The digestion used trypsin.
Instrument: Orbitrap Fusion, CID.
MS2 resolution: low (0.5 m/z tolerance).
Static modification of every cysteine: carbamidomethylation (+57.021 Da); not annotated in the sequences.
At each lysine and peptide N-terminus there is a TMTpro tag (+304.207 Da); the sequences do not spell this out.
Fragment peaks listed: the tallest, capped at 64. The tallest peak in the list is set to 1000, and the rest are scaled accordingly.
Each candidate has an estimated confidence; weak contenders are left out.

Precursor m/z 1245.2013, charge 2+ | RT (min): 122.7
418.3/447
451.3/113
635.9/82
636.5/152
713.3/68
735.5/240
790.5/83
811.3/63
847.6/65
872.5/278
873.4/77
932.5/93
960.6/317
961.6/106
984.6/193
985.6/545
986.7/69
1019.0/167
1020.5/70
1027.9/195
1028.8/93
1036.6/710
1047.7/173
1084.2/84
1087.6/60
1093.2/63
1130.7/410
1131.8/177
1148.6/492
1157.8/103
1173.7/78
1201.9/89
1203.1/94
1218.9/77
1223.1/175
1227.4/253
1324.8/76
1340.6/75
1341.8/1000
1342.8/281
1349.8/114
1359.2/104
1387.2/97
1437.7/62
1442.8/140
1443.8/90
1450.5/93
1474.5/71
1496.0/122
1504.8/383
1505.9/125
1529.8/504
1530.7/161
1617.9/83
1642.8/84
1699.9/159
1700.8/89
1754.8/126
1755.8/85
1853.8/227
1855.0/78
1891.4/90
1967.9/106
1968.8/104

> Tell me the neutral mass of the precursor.
Neutral mass: 2488.388 Da; formula: (m/z − 1.00728) × 2.

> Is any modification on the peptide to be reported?
None.

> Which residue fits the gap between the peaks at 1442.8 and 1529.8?
They sit 87.0 apart, and that matches serine (S) (residue mass 87.0).

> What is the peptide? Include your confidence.
  LPQFGISTPGSDLHVNAK	0.99

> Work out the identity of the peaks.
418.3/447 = b1
451.3/113 = y1
635.9/82 = unknown
636.5/152 = y3
713.3/68 = unknown
735.5/240 = y4
790.5/83 = b4
811.3/63 = unknown
847.6/65 = b5
872.5/278 = y5
873.4/77 = y5 M+1
932.5/93 = a6
960.6/317 = b6
961.6/106 = b6 M+1
984.6/193 = b16++
985.6/545 = y6
986.7/69 = y6 M+1
1019.0/167 = unknown
1020.5/70 = b17++
1027.9/195 = unknown
1028.8/93 = unknown
1036.6/710 = y17++
1047.7/173 = b7
1084.2/84 = unknown
1087.6/60 = unknown
1093.2/63 = unknown
1130.7/410 = b8-H2O
1131.8/177 = b8-H2O M+1
1148.6/492 = b8
1157.8/103 = unknown
1173.7/78 = unknown
1201.9/89 = unknown
1203.1/94 = unknown
1218.9/77 = unknown
1223.1/175 = unknown
1227.4/253 = unknown
1324.8/76 = y10-NH3
1340.6/75 = unknown
1341.8/1000 = y10
1342.8/281 = y10 M+1
1349.8/114 = unknown
1359.2/104 = unknown
1387.2/97 = unknown
1437.7/62 = unknown
1442.8/140 = y11
1443.8/90 = y11 M+1
1450.5/93 = unknown
1474.5/71 = unknown
1496.0/122 = unknown
1504.8/383 = b12
1505.9/125 = b12 M+1
1529.8/504 = y12
1530.7/161 = y12 M+1
1617.9/83 = b13
1642.8/84 = y13
1699.9/159 = y14
1700.8/89 = y14 M+1
1754.8/126 = b14
1755.8/85 = b14 M+1
1853.8/227 = unknown
1855.0/78 = unknown
1891.4/90 = unknown
1967.9/106 = b16
1968.8/104 = b16 M+1

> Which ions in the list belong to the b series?
b1, b4, b5, b6, b7, b8, b12, b13, b14, b16 and b17.

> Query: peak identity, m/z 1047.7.
The signal at m/z 1047.7 corresponds to b7, namely the first 7 residues (LPQFGIS), charge 1+.